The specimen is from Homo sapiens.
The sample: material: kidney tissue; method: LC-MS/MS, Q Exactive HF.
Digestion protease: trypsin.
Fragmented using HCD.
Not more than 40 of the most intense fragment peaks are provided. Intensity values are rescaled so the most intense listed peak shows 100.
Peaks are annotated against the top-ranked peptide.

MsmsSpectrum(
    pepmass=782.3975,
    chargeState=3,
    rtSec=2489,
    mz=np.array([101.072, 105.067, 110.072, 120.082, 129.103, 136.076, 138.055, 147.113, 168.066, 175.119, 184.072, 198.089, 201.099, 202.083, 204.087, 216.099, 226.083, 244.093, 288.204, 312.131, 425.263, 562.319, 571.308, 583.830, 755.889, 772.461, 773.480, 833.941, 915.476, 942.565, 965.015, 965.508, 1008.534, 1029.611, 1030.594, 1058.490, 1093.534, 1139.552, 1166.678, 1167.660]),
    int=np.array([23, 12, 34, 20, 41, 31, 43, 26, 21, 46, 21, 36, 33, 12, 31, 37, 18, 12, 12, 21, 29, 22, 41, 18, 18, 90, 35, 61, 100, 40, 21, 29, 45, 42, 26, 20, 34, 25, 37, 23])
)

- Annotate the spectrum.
  y1 +R (175.12); y2 +I (288.20); y3 +H (425.26); y4 +H (562.32); y6 +PL (772.46); y8 +GL (942.57); y9 +S (1029.61); y10++ +H (583.83); y13++ +DQT (755.89); y15++ +GV (833.94); y16++ +Y (915.48); y17++ +V (965.02); y18++ +S (1008.53); b3 +GGS (202.08); b3-H2O (184.07); b4-H2O (312.13); SQ-H2O internal (198.09); SQ internal (216.10); DQ internal (244.09); immonium Q (101.07); immonium H (110.07); immonium Y (136.08); y17++ 13C (965.51)

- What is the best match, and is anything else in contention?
  GGSQSVYGVDQTHSGLPLHHIR
Confidence in the match: 0.99

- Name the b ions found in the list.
  b3.

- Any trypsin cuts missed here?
  Missed cleavages: none.

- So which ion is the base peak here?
  That peak, m/z 915.476, is y16++: the last 16 residues (YGVDQTHSGLPLHHIR), charge 2+.

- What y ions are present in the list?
  y1, y2, y3, y4, y6, y8, y9, y10, y13, y15, y16, y17 and y18.